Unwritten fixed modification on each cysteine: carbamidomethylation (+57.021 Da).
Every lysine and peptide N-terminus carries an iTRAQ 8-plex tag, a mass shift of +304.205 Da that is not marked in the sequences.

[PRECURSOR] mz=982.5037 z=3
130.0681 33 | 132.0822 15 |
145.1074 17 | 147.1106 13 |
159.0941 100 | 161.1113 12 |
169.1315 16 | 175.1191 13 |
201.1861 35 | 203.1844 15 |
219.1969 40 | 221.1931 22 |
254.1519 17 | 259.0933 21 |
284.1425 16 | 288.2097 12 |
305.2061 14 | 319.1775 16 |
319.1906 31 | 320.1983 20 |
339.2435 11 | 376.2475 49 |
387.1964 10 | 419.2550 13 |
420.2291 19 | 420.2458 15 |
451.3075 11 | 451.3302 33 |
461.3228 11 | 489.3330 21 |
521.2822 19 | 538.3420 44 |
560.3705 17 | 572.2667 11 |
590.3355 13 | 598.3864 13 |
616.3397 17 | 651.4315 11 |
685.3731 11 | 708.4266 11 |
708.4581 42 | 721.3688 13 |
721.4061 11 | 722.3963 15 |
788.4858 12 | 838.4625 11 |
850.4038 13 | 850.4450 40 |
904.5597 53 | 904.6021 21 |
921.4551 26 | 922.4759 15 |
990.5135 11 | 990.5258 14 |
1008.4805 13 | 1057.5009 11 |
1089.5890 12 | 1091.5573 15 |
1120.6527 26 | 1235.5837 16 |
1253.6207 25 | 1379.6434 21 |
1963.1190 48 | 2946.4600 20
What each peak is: y2 +SK 538.3420; y3 +I 651.4315; y4 +G 708.4581; y6 +PV 904.5597; y8 +SE 1120.6527; b1 +D 420.2458; b2 +T 521.2822; b4 +SL 721.4061; b5 +E 850.4450; b10 1253.6207; y12-17(2+) 838.4625; b7-18 990.5135; b8-18 1091.5573; b10-18 1235.5837; PVG internal 254.1519; imm W 159.0941
Top candidate: DTSLEASTSGWSWISEPVGISK [0.90]
PTMs: only the fixed ones; Chemical formula: C117[13C]14H205N31[15N]2O43; Theoretical neutral mass: 2944.5279 Da; Precursor error: -13.1 ppm; Share of listed intensity explained: 34%; Backbone bonds with an ion: 10 of 21; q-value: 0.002; Precursor neutral mass: 2944.489 Da; Termini: one end was not made by the enzyme; Order not fixed by the main ion series: S3-L4, A6-G10, W11-I14, S15-E16, P17-V18, S21-K22

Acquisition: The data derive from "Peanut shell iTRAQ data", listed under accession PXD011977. Sample source (organism): Arachis hypogaea. Sample details: run type: fraction series; material: shell; extract: high-pH reversed-phase peptide fraction; itraq channels: mixed treatment conditions. The peptides come from proteins digested with trypsin. MS/MS acquired on TripleTOF 5600.